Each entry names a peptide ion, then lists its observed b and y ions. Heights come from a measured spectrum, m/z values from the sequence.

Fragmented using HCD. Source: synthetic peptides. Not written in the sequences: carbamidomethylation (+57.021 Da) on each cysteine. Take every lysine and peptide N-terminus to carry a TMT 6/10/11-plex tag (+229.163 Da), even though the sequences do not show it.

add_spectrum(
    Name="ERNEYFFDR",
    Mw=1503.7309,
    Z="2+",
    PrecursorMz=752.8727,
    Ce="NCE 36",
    msms={175.12: (999, "y(1)"), 290.15: (40, "y(2)"), 359.21: (80, "b(1)"), 379.70: (70, "b(4)^2"), 437.21: (30, "y(3)"), 461.24: (40, "b(5)^2"), 515.31: (50, "b(2)"), 534.77: (60, "b(6)^2"), 573.77: (120, "y(8)^2"), 584.28: (20, "y(4)"), 608.30: (50, "b(7)^2"), 629.36: (40, "b(3)"), 665.82: (340, "b(8)^2"), 747.35: (140, "y(5)"), 758.40: (110, "b(4)"), 921.46: (50, "b(5)"), 990.43: (80, "y(7)"), 1068.53: (40, "b(6)"), 1215.60: (40, "b(7)"), 1330.63: (509, "b(8)")}
)

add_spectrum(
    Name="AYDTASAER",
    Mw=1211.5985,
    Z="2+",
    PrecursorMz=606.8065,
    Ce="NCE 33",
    msms={175.12: (869, "y(1)"), 301.21: (350, "b(1)"), 304.16: (50, "y(2)"), 375.20: (50, "y(3)"), 462.23: (60, "y(4)"), 464.27: (70, "b(2)"), 533.27: (50, "y(5)"), 579.30: (929, "b(3)"), 634.32: (999, "y(6)"), 680.35: (130, "b(4)"), 749.34: (130, "y(7)"), 751.38: (250, "b(5)"), 838.41: (270, "b(6)"), 909.45: (210, "b(7)"), 912.41: (250, "y(8)"), 1038.49: (290, "b(8)")}
)

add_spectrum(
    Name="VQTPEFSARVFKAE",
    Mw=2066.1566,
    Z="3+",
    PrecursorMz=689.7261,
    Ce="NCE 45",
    msms={148.06: (50, "y(1)"), 219.10: (30, "y(2)"), 329.24: (999, "b(1)"), 457.30: (839, "b(2)"), 489.80: (20, "y(6)^2"), 525.32: (30, "y(7)^2"), 558.34: (589, "b(3)"), 568.83: (20, "y(8)^2"), 576.36: (210, "y(3)"), 623.34: (50, "b(9)^2"), 642.37: (110, "y(9)^2"), 723.42: (240, "y(4)"), 746.41: (20, "b(11)^2"), 755.42: (90, "y(11)^2"), 784.44: (330, "b(5)"), 805.94: (30, "y(12)^2"), 822.49: (130, "y(5)"), 869.97: (40, "y(13)^2"), 931.51: (60, "b(6)"), 1018.54: (40, "b(7)"), 1049.63: (10, "y(7)"), 1089.58: (30, "b(8)"), 1136.66: (10, "y(8)"), 1283.73: (20, "y(9)"), 1509.83: (20, "y(11)")}
)